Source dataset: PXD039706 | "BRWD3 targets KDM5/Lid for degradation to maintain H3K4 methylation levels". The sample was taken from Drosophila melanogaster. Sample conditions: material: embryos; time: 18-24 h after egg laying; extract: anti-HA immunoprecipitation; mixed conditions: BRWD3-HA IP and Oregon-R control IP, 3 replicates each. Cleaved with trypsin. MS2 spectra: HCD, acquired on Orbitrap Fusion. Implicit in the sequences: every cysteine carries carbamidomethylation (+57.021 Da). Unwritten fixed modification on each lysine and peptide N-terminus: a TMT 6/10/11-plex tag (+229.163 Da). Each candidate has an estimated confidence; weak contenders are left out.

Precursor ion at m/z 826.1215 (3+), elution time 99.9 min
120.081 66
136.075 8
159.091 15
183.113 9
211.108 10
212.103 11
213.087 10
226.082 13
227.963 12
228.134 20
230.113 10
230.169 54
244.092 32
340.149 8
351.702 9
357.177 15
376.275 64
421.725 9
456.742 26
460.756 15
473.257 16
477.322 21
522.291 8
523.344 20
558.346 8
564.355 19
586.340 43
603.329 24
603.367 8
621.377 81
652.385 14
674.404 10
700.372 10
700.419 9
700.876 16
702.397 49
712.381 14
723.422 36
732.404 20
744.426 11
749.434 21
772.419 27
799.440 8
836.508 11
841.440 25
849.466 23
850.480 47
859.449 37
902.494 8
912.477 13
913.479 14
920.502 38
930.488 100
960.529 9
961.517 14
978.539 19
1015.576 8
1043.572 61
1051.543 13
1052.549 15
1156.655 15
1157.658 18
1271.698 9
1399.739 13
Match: ENLWSAILNEVQTQGSTK - 99%
Modified residues: only the fixed ones | Intensity explained: 64% | Bonds covered: 15 of 17 | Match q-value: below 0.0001 | Protein match: Dynein light intermediate chain (Dlic, Q9VZ20) | Position in protein: 28-45 | Order not fixed by the main ion series: E1-N2, N9-E10
Ion assignments: y1 +K (376.275), y2 +T (477.322), y3 +S (564.355), y4 +G (621.377), y5 +Q (749.434), y6 +T (850.480), y7 +Q (978.539), b2 +EN (473.257), b3 +L (586.340), b4 +W (772.419), b5 +S (859.449), b6 +A (930.488), b7 +I (1043.572), b8 +L (1156.655), b10 +NE (1399.739), y4-H2O (603.367), y5-NH3 (732.404), y7-H2O (960.529), y7-NH3 (961.517), b5-H2O (841.440), b6-H2O (912.477), a3 (558.346), a4 (744.426), a6 (902.494), a7 (1015.576), int(QT-H2O) (212.103), int(NE-H2O) (226.082), int(NL) (228.134), int(QT) (230.113), int(NE) (244.092), int(LNE) (357.177), imm W (159.091), intact tag (230.169), b6-H2O iso1 (913.479), b8 iso1 (1157.658)